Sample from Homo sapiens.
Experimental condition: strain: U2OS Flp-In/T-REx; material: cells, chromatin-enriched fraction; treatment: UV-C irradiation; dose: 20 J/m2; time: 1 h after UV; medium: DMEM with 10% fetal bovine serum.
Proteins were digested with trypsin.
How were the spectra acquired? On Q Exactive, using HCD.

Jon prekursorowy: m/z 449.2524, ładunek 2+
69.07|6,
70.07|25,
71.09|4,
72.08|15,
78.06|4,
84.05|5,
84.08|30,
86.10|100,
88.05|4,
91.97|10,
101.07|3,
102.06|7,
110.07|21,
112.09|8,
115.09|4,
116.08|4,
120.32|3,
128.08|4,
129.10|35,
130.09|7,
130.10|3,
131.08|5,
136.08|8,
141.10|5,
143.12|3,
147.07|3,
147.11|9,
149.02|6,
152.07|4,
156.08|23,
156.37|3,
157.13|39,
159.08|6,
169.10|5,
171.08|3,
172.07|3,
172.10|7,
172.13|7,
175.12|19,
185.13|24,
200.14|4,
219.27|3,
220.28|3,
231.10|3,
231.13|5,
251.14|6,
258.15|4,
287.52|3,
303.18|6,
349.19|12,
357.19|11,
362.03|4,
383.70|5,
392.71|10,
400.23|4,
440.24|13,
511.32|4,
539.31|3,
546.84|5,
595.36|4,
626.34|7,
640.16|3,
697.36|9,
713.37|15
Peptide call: IASSVHQR (0.99)
Mods: none; Cleavages seen: 7 of 7; Protein match: WD repeat-containing protein 89 (WDR89, Q96FK6); Position in protein: 365-372; Species: Homo sapiens; Neutral mass: 896.490 Da
Labelled peaks: imm V 72.08 | imm Q-NH3 84.05 | imm L/I 86.10 | imm Q 101.07 | imm H 110.07 | imm R-NH3 112.09 | int AS-CO 131.08 | a2 157.13 | int AS 159.08 | y1 175.12 | b2 185.13 | y2 303.18 | y6++ 357.19 | y7-H2O++ 383.70 | y7++ 392.71 | y3 440.24 | y4 539.31 | y5 626.34 | y6 713.37